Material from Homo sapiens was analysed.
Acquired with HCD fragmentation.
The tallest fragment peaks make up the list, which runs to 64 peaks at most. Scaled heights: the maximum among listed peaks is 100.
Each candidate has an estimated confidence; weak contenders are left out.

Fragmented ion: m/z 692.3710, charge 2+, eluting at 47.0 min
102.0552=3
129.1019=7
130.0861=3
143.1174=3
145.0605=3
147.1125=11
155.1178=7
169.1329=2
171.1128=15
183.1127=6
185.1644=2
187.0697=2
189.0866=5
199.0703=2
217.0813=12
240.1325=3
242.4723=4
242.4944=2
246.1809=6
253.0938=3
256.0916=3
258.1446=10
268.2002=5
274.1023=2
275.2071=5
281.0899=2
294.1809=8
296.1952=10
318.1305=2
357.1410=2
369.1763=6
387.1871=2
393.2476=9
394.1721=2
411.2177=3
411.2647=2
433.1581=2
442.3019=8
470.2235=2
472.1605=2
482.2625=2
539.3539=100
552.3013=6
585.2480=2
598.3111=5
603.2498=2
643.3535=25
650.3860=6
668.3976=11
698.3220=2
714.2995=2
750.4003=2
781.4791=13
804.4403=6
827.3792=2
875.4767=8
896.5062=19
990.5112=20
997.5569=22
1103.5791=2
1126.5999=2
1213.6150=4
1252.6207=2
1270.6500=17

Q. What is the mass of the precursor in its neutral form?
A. Neutral mass: 1382.727 Da; formula: (m/z − 1.00728) × 2.

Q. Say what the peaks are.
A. 102.0552 is E immonium, 129.1019 is y1-H2O, 130.0861 is y1-NH3, 143.1174 is a2, 145.0605 is GS internal, 147.1125 is y1, 171.1128 is b2, 189.0866 is SE-CO internal, 199.0703 is SE-H2O internal, 217.0813 is SE internal, 240.1325 is b3-H2O, 246.1809 is y2, 256.0916 is GSE-H2O internal, 258.1446 is b3, 274.1023 is GSE internal, 294.1809 is PPV internal, 296.1952 is PVV internal, 318.1305 is SET internal, 369.1763 is b4-H2O, 387.1871 is b4, 393.2476 is PPVV internal, 433.1581 is SETD internal, 442.3019 is y4, 470.2235 is b5-H2O, 539.3539 is y5, 585.2480 is b6-H2O, 598.3111 is y11-H2O++, 650.3860 is y6-H2O, 668.3976 is y6, 781.4791 is y7, 827.3792 is b8-H2O, 896.5062 is y8, 997.5569 is y9, 1126.5999 is y10, 1270.6500 is y12

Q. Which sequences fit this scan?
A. IGSETDLEPPVVK (99%)

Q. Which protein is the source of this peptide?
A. Protein phosphatase 1 regulatory subunit 12A (PPP1R12A, O14974), residues 18 to 30.

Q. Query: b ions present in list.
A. b2, b3 and b4.

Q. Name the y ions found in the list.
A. y1, y2, y4, y5, y6, y7, y8, y9, y10 and y12.

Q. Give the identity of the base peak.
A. For m/z 539.3539, the assignment is y5: the last 5 residues (PPVVK), charge 1+.